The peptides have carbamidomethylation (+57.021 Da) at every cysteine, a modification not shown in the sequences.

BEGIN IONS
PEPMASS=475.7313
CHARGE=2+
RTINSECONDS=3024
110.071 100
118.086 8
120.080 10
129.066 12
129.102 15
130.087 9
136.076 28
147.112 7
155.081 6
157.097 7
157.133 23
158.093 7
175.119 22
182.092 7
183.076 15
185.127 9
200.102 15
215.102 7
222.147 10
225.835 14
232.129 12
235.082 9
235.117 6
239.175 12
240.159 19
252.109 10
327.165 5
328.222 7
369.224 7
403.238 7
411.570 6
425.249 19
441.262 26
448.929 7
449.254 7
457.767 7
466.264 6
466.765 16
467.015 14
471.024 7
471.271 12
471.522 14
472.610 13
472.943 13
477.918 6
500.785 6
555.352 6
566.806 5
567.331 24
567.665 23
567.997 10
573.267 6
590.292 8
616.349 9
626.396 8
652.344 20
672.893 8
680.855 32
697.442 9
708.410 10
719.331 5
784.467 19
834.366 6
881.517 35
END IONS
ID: QAYNLENV (0.90)
Modified residues: none; Error: -2.6 ppm; Matched intensity: 13%; Cleavages seen: 4 of 7; Source protein: Protein polybromo-1 (PBRM1, Q86U86); Location: 1682-1689; Taxon: Homo sapiens; Measured neutral mass: 949.448 Da; Stretches of unproven order: Q1-A2, Y3-L5
Fragment annotation:
118.09 → y1
232.13 → y2
200.10 → b2
590.29 → b5
719.33 → b6
215.10 → y2-NH3
182.09 → b2-H2O
183.08 → b2-NH3
573.27 → b5-NH3
136.08 → imm Y

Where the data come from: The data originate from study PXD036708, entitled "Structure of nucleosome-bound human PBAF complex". The sample under study is from Homo sapiens. The sample: strain: Expi293F; material: purified recombinant PBAF complex bound to acetylated nucleosome; treatment: DSS cross-linking with ADP-BeF3. The peptides come from proteins digested with trypsin. Fragmentation was carried out by HCD, with Q Exactive as the instrument.